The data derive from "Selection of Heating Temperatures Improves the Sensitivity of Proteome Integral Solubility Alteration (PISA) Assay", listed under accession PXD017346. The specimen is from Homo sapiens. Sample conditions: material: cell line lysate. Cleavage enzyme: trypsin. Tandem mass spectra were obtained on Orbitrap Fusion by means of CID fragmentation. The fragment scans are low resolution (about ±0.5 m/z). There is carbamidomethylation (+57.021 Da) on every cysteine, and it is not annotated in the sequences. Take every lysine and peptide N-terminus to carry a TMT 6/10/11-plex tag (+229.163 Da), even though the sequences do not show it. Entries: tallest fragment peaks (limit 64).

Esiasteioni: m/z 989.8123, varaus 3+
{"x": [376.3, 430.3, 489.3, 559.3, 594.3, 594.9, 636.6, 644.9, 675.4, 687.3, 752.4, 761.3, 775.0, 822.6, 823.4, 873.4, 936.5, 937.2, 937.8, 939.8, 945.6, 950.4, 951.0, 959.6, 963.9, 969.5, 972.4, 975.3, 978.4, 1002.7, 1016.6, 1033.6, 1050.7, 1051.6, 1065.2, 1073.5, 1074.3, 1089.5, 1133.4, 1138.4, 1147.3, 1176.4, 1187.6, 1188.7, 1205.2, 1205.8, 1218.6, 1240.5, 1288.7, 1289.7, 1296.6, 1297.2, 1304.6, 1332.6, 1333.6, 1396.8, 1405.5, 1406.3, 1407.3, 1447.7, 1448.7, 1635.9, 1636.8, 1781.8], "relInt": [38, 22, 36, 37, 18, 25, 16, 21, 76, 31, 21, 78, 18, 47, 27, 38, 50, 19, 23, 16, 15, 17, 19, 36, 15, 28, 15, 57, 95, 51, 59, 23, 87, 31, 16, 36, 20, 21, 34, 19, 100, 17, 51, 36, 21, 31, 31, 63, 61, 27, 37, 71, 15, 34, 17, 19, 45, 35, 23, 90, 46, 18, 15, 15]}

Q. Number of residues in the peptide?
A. It contains 23 residues.

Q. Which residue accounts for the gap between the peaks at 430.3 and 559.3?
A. The spacing of 129.0 matches glutamate (E), whose residue mass is 129.0.

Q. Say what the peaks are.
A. 376.3 -> y1 | 489.3 -> y2 | 675.4 -> y3 | 822.6 -> y4 | 936.5 -> y5 | 1050.7 -> y6 | 1187.6 -> y7 | 594.3 -> y7 2+ | 1288.7 -> y8 | 644.9 -> y8 2+ | 1635.9 -> y11 | 939.8 -> y14 2+ | 1205.2 -> y20 2+ | 430.3 -> b2 | 559.3 -> b3 | 687.3 -> b5 | 873.4 -> b7 | 1089.5 -> b9 | 1332.6 -> b12 | 1447.7 -> b13 | 775.0 -> b14 2+ | 959.6 -> b17 2+ | 1016.6 -> b18 2+ | 1073.5 -> b19 2+ | 1147.3 -> b20 2+ | 1240.5 -> b21 2+ | 1296.6 -> b22 2+ | 1033.6 -> y6-NH3 | 950.4 -> b17-H2O 2+ | 1138.4 -> b20-NH3 2+ or b20-H2O 2+ | 1176.4 -> y19 2+ or b10 | 823.4 -> y4 13C | 1051.6 -> y6 13C | 1188.7 -> y7 13C | 1289.7 -> y8 13C | 1333.6 -> b12 13C | 1448.7 -> b13 13C | 1636.8 -> y11 13C

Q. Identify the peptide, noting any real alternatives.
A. EAEGAGEESSGVDTMTHNNFWLK, 99%